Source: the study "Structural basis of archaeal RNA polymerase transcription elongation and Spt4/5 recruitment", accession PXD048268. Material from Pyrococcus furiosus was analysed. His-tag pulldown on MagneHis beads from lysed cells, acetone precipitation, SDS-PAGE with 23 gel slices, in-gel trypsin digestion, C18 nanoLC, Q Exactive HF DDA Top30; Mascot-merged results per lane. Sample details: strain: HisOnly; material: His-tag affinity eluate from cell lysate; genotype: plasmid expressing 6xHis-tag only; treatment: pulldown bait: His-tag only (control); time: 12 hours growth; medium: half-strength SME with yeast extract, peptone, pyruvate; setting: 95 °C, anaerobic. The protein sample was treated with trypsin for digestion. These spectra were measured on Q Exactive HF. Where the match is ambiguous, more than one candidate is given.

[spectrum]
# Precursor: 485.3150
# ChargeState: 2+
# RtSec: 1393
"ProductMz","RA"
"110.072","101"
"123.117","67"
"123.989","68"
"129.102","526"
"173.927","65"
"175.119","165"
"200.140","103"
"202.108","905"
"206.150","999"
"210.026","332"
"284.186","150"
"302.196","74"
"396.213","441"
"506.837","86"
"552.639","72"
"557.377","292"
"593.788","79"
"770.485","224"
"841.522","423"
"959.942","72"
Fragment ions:
mz,ion
175.119,y1 +R
557.377,y5
770.485,y7 +NV
841.522,y8 +A
200.140,b2 +KA
Proposed sequence: KANVGILVR
Confidence: secure
PTMs: none; Chemical formula: C43H80N14O11; Theoretical neutral mass: 968.6131 Da; Bond coverage: 4 of 8; Stretches of unproven order: N3-V4, G5-V8